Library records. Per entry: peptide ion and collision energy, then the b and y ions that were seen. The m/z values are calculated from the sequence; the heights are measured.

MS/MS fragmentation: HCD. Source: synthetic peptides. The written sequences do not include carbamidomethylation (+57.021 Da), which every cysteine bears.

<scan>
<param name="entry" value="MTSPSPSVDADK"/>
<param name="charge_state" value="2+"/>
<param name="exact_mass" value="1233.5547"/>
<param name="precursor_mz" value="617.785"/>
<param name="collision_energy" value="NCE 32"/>
<moz>147.113 233.095 262.140 320.127 333.177 366.182 409.698 448.204 458.225 501.741 547.272 634.304 731.357 787.365 818.389 915.442 973.430 1002.474 1103.521</moz>
<int>0.12 0.23 0.03 0.03 0.11 0.23 0.09 0.15 0.44 0.17 0.07 0.12 1.00 0.01 0.45 0.86 0.05 0.53 0.17</int>
<annotation>"y1" "b2" "y2" "b3" "y3" "y7^2" "y8^2" "y4" "y9^2" "y10^2" "y5" "y6" "y7" "b8" "y8" "y9" "b10" "y10" "y11"</annotation>
</scan>

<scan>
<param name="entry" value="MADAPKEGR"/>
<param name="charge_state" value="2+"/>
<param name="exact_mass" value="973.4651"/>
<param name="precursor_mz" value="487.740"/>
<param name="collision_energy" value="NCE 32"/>
<moz>175.119 203.085 232.140 293.669 318.112 329.188 386.701 389.149 422.220 489.278 586.331 657.368 743.339 772.395 843.432</moz>
<int>0.15 0.21 0.20 0.18 0.47 0.28 0.32 0.14 0.54 0.05 1.00 0.36 0.06 0.60 0.31</int>
<annotation>"y1" "b2" "y2" "y5^2" "b3" "y6^2" "y7^2" "b4" "y8^2" "y4" "y5" "y6" "b7" "y7" "y8"</annotation>
</scan>

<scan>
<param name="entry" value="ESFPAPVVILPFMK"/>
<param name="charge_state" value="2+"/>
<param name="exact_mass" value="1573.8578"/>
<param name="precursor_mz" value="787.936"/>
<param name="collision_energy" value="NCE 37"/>
<moz>147.113 217.082 278.153 425.222 522.274 635.359 748.443 847.511 946.579 1043.632 1114.669 1211.722</moz>
<int>0.11 0.11 0.23 0.07 1.00 0.30 0.17 0.38 0.10 0.20 0.06 0.11</int>
<annotation>"y1" "b2" "y2" "y3" "y4" "y5" "y6" "y7" "y8" "y9" "y10" "y11"</annotation>
</scan>

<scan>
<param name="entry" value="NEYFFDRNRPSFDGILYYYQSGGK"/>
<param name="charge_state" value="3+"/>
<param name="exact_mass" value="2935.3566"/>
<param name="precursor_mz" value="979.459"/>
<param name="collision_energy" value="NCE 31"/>
<moz>147.113 204.134 244.093 261.156 348.188 407.156 476.246 554.225 621.786 639.310 670.313 802.373 844.876 873.387 929.929 965.436 986.471 1068.003 1078.520 1149.534 1231.066 1248.626 1295.095 1338.611 1339.618</moz>
<int>0.32 0.40 0.30 0.58 0.89 0.20 0.21 0.08 0.08 0.25 0.06 0.17 1.00 0.13 0.14 0.18 0.25 0.40 0.06 0.24 0.13 0.14 0.12 0.07 0.10</int>
<annotation>"y1" "y2" "b2" "y3" "y4" "b3" "y5" "b4" "b9^2" "y6" "b10^2" "y7" "b13^2" "b14^2" "b15^2" "y8" "b16^2" "b17^2" "y9" "b18^2" "b19^2" "y11" "b20^2" "b21^2" "b10"</annotation>
</scan>

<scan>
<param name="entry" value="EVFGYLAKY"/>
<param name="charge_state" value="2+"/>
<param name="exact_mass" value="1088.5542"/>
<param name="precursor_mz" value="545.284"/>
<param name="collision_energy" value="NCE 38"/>
<moz>182.081 229.118 310.176 329.184 376.187 381.213 431.229 433.208 454.747 494.297 596.271 657.361 714.382 861.451 960.519</moz>
<int>0.19 0.32 1.00 0.01 0.01 0.55 0.01 0.02 0.04 0.29 0.01 0.11 0.29 0.18 0.01</int>
<annotation>"y1" "b2" "y2" "y5^2" "b3" "y3" "y7^2" "b4" "b8^2" "y4" "b5" "y5" "y6" "y7" "y8"</annotation>
</scan>

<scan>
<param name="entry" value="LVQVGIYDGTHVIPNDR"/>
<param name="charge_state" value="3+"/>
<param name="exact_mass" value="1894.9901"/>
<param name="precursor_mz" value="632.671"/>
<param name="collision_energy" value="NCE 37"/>
<moz>175.119 213.160 290.146 341.218 425.730 440.287 501.242 504.765 562.278 614.326 643.810 713.394 728.863 778.397 850.453 1008.522 1123.549 1286.612 1456.718</moz>
<int>0.31 0.24 0.04 0.27 0.19 0.07 1.00 0.13 0.08 0.53 0.25 0.36 0.18 0.06 0.21 0.29 0.10 0.13 0.06</int>
<annotation>"y1" "b2" "y2" "b3" "y7^2" "b4" "y4" "y9^2" "y10^2" "y5" "y11^2" "y6" "y13^2" "y14^2" "y7" "y9" "y10" "y11" "y13"</annotation>
</scan>

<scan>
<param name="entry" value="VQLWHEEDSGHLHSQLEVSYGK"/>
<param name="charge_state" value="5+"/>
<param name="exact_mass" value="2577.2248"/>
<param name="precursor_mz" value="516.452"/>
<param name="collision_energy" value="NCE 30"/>
<moz>147.113 204.134 228.134 277.153 341.218 367.198 454.230 552.937 553.298 595.276 595.952 632.971 675.985 682.341 784.866 795.425 828.382 828.902 892.411 893.424</moz>
<int>0.31 0.55 0.45 0.06 0.05 0.38 1.00 0.07 0.71 0.26 0.06 0.07 0.06 0.40 0.07 0.13 0.12 0.16 0.24 0.05</int>
<annotation>"y1" "y2" "b2" "y5^2" "b3" "y3" "y4" "y15^3" "y5" "b15^3" "y16^3" "b16^3" "b17^3" "y6" "b13^2" "y7" "b14^2" "y15^2" "b15^2" "y16^2"</annotation>
</scan>

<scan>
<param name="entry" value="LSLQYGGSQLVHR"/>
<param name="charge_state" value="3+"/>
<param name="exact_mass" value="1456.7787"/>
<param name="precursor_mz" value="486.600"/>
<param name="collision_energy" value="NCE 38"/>
<moz>156.593 175.119 201.123 206.127 312.178 326.698 370.214 398.725 411.246 427.236 442.266 508.767 524.330 572.797 605.329 629.339 652.389 739.421 796.442 853.464 1016.527 1144.586</moz>
<int>0.03 0.76 0.60 0.04 0.81 0.02 0.05 0.11 0.77 0.28 0.05 0.21 0.58 0.02 0.02 0.02 0.20 0.17 0.24 1.00 0.60 0.07</int>
<annotation>"y2^2" "y1" "b2" "y3^2" "y2" "y5^2" "y6^2" "y7^2" "y3" "y8^2" "b4" "y9^2" "y4" "y10^2" "b5" "y11^2" "y5" "y6" "y7" "y8" "y9" "y10"</annotation>
</scan>

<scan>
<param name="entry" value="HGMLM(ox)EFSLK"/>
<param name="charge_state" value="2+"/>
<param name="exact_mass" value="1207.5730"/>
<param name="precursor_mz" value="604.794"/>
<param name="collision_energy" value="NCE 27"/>
<moz>147.113 195.088 260.197 293.627 326.128 347.229 358.149 431.683 439.212 475.199 494.297 507.754 536.264 586.248 623.340 715.290 770.375 862.359 883.459 949.391 1014.500 1062.475 1071.521</moz>
<int>0.60 0.89 0.30 0.03 0.32 0.28 0.09 0.06 0.23 0.14 0.27 0.06 0.03 0.12 0.11 0.33 0.18 0.17 0.25 0.34 0.44 0.29 1.00</int>
<annotation>"y1" "b2" "y2" "b5^2" "b3" "y3" "b6^2" "b7^2" "b4" "b8^2" "y4" "y8^2" "y9^2" "b5" "y5" "b6" "y6" "b7" "y7" "b8" "y8" "b9" "y9"</annotation>
</scan>

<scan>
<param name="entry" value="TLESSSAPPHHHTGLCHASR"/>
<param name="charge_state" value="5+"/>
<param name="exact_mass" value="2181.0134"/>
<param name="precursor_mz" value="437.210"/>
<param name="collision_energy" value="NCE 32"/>
<moz>175.119 215.139 235.627 262.151 315.642 333.188 344.182 372.185 431.214 438.207 451.219 470.247 470.558 502.909 518.246 518.255 519.749 588.278 630.278 656.807 705.334 743.362 753.860 800.383 901.431 1038.490</moz>
<int>0.51 0.59 0.22 0.33 0.24 0.62 0.12 0.30 0.09 0.57 0.31 0.85 0.75 1.00 0.07 0.07 0.38 0.63 0.39 0.32 0.51 0.08 0.35 0.56 0.45 0.37</int>
<annotation>"y1" "b2" "y4^2" "y2" "y5^2" "y3" "b3" "y6^2" "b4" "y11^3" "y8^2" "y4" "y12^3" "y13^3" "b5" "b15^3" "y9^2" "y10^2" "y5" "y11^2" "y12^2" "y6" "y13^2" "y7" "y8" "y9"</annotation>
</scan>

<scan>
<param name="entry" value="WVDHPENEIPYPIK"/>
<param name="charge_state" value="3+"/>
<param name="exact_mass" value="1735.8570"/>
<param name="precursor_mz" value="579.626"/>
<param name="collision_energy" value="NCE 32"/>
<moz>147.113 260.197 309.186 357.250 439.693 504.215 520.313 538.241 600.319 617.366 668.848 726.362 730.450 764.336 775.896 859.492 878.379 973.535 1007.422 1120.506 1199.631</moz>
<int>0.20 0.06 0.18 0.97 0.03 0.08 0.14 0.13 0.10 1.00 0.09 0.06 0.05 0.03 0.16 0.03 0.11 0.07 0.58 0.03 0.20</int>
<annotation>"y1" "y2" "y5^2" "y3" "b7^2" "b8^2" "y4" "b4" "y10^2" "y5" "y11^2" "y12^2" "y6" "b6" "y13^2" "y7" "b7" "y8" "b8" "b9" "y10"</annotation>
</scan>

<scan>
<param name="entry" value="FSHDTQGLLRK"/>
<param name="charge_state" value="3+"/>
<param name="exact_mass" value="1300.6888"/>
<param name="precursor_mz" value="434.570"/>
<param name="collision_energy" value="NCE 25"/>
<moz>147.113 208.653 235.108 265.195 293.705 294.624 303.214 358.654 372.167 408.259 416.298 465.772 487.194 529.382 534.301 577.817 586.404 714.462 773.321 815.510 930.537</moz>
<int>0.21 0.05 0.19 0.07 0.18 0.04 0.06 0.07 0.04 0.15 0.42 0.23 0.09 0.11 1.00 0.74 0.62 0.05 0.13 0.06 0.06</int>
<annotation>"y1" "y3^2" "b2" "y4^2" "y5^2" "b5^2" "y2" "b6^2" "b3" "y7^2" "y3" "y8^2" "b4" "y4" "y9^2" "y10^2" "y5" "y6" "b7" "y7" "y8"</annotation>
</scan>

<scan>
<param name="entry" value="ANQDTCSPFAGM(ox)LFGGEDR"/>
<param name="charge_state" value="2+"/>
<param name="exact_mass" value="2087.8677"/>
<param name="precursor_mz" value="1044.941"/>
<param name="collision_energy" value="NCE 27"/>
<moz>175.119 186.087 290.146 314.146 419.188 429.173 476.210 530.221 533.231 656.803 680.300 690.251 777.283 793.384 940.419 997.441 1068.478 1092.442 1215.546 1312.599 1399.631 1559.662 1660.709 1775.736</moz>
<int>0.11 0.07 0.13 0.10 0.07 0.11 0.16 0.15 0.70 0.09 0.28 0.08 0.13 0.20 0.07 0.55 0.36 0.12 0.11 1.00 0.42 0.23 0.16 0.10</int>
<annotation>"y1" "b2" "y2" "b3" "y3" "b4" "y4" "b5" "y5" "y12^2" "y6" "b6" "b7" "y7" "y8" "y9" "y10" "b10" "y11" "y12" "y13" "y14" "y15" "y16"</annotation>
</scan>

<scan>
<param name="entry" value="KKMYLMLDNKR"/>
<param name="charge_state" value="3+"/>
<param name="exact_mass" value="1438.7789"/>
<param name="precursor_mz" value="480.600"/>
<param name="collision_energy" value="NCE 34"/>
<moz>129.102 175.119 209.132 257.197 266.646 303.214 323.188 332.696 388.238 388.708 398.216 417.257 526.781 532.284 551.301 592.302 645.368 656.349 664.385 776.408 795.426 889.492 1052.556 1183.596</moz>
<int>1.00 0.69 0.15 0.08 0.06 0.10 0.15 0.03 0.06 0.10 0.01 0.50 0.08 0.90 0.07 0.10 0.87 0.16 0.18 0.45 0.10 0.14 0.10 0.04</int>
<annotation>"b2^2" "y1" "y3^2" "b2" "y4^2" "y2" "y5^2" "b5^2" "b3" "y6^2" "b6^2" "y3" "y8^2" "y4" "b4" "y9^2" "y5" "y10^2" "b5" "y6" "b6" "y7" "y8" "y9"</annotation>
</scan>